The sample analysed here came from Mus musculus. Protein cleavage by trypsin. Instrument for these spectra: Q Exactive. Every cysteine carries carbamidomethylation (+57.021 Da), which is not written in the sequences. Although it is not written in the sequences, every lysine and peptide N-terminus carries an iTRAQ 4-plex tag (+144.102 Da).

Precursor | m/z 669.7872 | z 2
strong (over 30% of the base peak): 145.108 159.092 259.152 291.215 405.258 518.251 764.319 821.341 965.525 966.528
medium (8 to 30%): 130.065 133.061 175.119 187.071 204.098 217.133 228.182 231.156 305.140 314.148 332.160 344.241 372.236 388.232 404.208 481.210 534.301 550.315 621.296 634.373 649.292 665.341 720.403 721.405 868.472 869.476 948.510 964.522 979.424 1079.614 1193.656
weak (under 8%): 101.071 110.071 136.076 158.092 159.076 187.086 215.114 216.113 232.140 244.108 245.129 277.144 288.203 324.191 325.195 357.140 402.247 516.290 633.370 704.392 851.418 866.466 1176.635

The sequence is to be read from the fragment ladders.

The precursor appears at m/z 669.7872 with charge 2+; its neutral mass is 1337.560 Da.

y series read C-terminus first; origin at water plus a proton (19.018):
y1 133.061: +114.043 = N
y2 204.098: +71.037 = A
y3 332.160: +128.062 = Q
Between the last y ion and the whole peptide (MH+): 1006.41 = residues left unassigned

Reading from the N-terminal end, the b series starts at a proton (1.007):
b1 305.140: +304.133 = C(+57.02) with the terminal +144.10
b2 404.208: +99.068 = V
b3 518.251: +114.043 = N
b4 649.292: +131.041 = M
b5 764.319: +115.027 = D
b6 821.341: +57.022 = G

The complement of y 332.160 lies 186.07 from b 821.341: W

The peptide matched here is CVNMDGWQAN; its mass is calculated as 1337.561 Da.

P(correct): 99%
Peaks accounted for:
101.071 Imm-Q
133.061 y1
145.108 cleaved tag
159.092 Imm-W
187.071 y2-NH3
204.098 y2
277.144 a1
305.140 b1
314.148 y3-H2O
332.160 y3
404.208 b2
518.251 b3
621.296 a4
649.292 b4
764.319 b5
821.341 b6